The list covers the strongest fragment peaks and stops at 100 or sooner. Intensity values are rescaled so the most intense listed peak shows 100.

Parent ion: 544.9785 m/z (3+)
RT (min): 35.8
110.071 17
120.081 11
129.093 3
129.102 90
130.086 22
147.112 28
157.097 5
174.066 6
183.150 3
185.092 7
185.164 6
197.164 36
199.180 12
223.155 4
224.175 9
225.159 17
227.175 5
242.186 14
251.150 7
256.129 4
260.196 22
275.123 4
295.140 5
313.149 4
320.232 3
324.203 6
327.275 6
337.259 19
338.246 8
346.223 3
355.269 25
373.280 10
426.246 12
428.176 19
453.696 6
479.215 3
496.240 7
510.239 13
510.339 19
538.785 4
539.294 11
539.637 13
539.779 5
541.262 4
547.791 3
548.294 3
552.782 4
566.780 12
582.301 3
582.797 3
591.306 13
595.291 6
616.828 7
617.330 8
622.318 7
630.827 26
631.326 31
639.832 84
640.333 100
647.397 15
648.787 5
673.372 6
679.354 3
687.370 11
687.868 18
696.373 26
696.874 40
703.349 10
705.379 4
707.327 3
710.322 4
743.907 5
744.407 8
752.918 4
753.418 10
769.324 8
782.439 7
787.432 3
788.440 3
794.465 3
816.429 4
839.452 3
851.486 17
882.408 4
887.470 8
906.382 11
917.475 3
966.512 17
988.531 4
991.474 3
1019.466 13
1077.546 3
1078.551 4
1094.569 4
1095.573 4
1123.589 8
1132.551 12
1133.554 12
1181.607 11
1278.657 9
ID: KLLPSQN(+0.98)GFHHILK
ID confidence: 0.99
Other possibilities: none
Modifications: deamidation on N7
Molecular formula: C76H121N21O19
Residues the ladder does not order: none
Ion assignments: y1 147.11, y2 260.20, y3 373.28, y4 510.34, y5 647.40, y5 2+ 324.20, y6 794.47, y7 851.49, y7 2+ 426.25, y8 966.51, y9 1094.57, y9 2+ 547.79, y10 1181.61, y10 2+ 591.31, y11 1278.66, y11 2+ 639.83, y12 2+ 696.37, y13 2+ 752.92, b2 242.19, b3 355.27, b7 782.44, b8 839.45, b10 1123.59, b11 2+ 630.83, b12 2+ 687.37, b13 2+ 743.91, y1-H2O 129.10, y1-NH3 130.09, y9-NH3 1077.55, y10-H2O 2+ 582.30, y10-NH3 2+ 582.80, y13-NH3 2+ 744.41, b2-H2O 224.18, b2-NH3 225.16, b3-H2O 337.26, b3-NH3 338.25, b11-NH3 2+ 622.32, a3 327.28, int PS-CO 157.10, int PS 185.09, int LL-CO 199.18, int HI-CO 223.16, int LL 227.18, int HI 251.15, int HH 275.12, int PSQ-H2O 295.14, int PSQ 313.15, int PSQN(+0.98) 428.18, int GFHH 479.22, H immonium 110.07, F immonium 120.08, y9 2+ isotope 548.29, b11 2+ isotope 631.33, y11 2+ isotope 640.33, b12 2+ isotope 687.87, y12 2+ isotope 696.87, y9-NH3 isotope 1078.55, y9 isotope 1095.57

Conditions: Sample organism: Homo sapiens. Digestion was done with trypsin. Fragmentation method: HCD.